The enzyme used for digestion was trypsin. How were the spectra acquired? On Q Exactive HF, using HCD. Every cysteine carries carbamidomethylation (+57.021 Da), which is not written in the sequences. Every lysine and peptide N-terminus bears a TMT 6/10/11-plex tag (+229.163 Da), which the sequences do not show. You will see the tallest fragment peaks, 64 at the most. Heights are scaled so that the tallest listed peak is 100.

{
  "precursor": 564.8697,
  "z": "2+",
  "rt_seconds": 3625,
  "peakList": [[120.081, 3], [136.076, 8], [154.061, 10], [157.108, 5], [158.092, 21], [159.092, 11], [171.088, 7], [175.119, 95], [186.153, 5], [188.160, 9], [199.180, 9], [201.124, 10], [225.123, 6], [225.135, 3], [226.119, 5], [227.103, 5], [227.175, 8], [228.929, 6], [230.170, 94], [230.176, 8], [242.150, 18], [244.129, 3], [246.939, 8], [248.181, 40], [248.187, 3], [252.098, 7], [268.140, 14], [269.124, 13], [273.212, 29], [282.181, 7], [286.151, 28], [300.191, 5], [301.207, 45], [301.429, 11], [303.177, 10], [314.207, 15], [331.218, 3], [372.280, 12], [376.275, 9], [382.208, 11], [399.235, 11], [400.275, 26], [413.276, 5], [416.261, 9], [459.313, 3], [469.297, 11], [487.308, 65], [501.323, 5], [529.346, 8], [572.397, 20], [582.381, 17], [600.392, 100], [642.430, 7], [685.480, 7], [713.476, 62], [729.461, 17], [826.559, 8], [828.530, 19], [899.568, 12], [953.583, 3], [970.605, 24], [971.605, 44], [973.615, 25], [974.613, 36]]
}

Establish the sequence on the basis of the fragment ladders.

Precursor m/z 564.8697 at 2+ works out to 1127.725 Da neutral mass.

Reading from the C-terminal end, the y series starts at water plus a proton (19.018):
y1 175.119: +156.101 = R
y2 303.177: +128.058 = Q
y3 416.261: +113.084 = L/I
y4 529.346: +113.085 = L/I
y5 642.430: +113.084 = L/I
y6 729.461: +87.031 = S
y7 828.530: +99.069 = V
How far from the last y ion to MH+? 300.20 = A with the terminal +229.16

b series, N-terminal end first, starting from the mass of a proton (1.007):
b1 301.207: +300.200 = A with the terminal +229.16
b2 400.275: +99.068 = V
b3 487.308: +87.033 = S
b4 600.392: +113.084 = L/I
b5 713.476: +113.084 = L/I
b6 826.559: +113.083 = L/I
Gap from the last b ion to MH+ - H2O: 284.16 = a gap that may be Q + R (this step gives no order)

The match is the peptide AVSLLLQR. Its calculated mass is 1127.723 Da. Telling L from I takes more than these masses.

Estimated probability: 99%
Fragment matches: 157.108: y1-H2O | 158.092: y1-NH3 | 175.119: y1 | 199.180: internal-LL-CO | 201.124: internal-SL | 227.175: internal-LL | 230.170: whole tag | 242.150: internal-LQ | 273.212: a1 | 282.181: internal-VSL-H2O | 286.151: y2-NH3 | 300.191: internal-VSL | 301.207: b1 | 303.177: y2 | 314.207: internal-SLL | 372.280: a2 | 399.235: y3-NH3 | 400.275: b2 | 413.276: internal-VSLL | 416.261: y3 | 459.313: a3 | 469.297: b3-H2O | 487.308: b3 | 529.346: y4 | 572.397: a4 | 582.381: b4-H2O | 600.392: b4 | 642.430: y5 | 685.480: a5 | 713.476: b5 | 729.461: y6 | 826.559: b6 | 828.530: y7